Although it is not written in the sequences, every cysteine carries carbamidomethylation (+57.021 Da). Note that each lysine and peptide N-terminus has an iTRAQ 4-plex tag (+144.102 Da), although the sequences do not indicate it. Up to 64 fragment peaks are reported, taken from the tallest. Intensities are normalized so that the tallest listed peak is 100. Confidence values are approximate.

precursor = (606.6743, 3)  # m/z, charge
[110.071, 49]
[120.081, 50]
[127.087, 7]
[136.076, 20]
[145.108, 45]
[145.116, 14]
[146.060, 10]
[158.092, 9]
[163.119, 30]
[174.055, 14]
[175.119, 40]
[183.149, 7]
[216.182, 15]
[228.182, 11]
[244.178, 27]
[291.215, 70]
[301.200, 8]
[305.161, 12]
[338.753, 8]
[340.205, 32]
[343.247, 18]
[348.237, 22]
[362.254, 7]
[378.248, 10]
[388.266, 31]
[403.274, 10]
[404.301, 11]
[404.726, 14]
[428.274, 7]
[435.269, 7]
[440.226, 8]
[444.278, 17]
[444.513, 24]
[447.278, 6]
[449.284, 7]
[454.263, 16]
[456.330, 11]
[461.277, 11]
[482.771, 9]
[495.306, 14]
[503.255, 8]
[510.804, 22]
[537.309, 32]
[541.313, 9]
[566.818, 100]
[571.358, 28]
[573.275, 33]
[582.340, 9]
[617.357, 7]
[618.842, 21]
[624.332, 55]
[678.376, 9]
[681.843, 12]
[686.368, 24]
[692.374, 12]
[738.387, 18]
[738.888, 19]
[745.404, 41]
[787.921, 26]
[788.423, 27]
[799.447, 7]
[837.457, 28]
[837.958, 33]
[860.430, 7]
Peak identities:
175.119	y1
435.269	y3
582.340	y4
745.404	y5
860.430	y6
566.818	y7++
624.332	y8++
681.843	y9++
738.387	y10++
787.921	y11++
244.178	b1
343.247	b2
456.330	b3
571.358	b4
537.309	b7++
618.842	b8++
692.374	b9++
158.092	y1-NH3
305.161	y2-NH3
216.182	a1
503.255	int. DDK
120.081	Imm-F
136.076	Imm-Y
738.888	y10++ 13C
788.423	y11++ 13C
Assignment: VVLDDKDYFLFR
ID confidence: very strong
Also possible: none in contention
Elemental formula: C81[13C]6H132N18[15N]2O22
Mass error: +2.4 ppm
Matched intensity: 47%
Bonds covered: 10 of 11
From protein: 10 kDa heat shock protein, mitochondrial (HSPE1, P61604)
Position in protein: 81-92

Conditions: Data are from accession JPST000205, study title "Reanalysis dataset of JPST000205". The sample material stems from Homo sapiens. Experimental condition: strain: HCT116; material: cells; health: colorectal cancer; itraq mix: metastatic clone (116, 117) vs non-metastatic parent clone (114, 115). The protease used was trypsin. Analysis was carried out on LTQ Orbitrap Velos.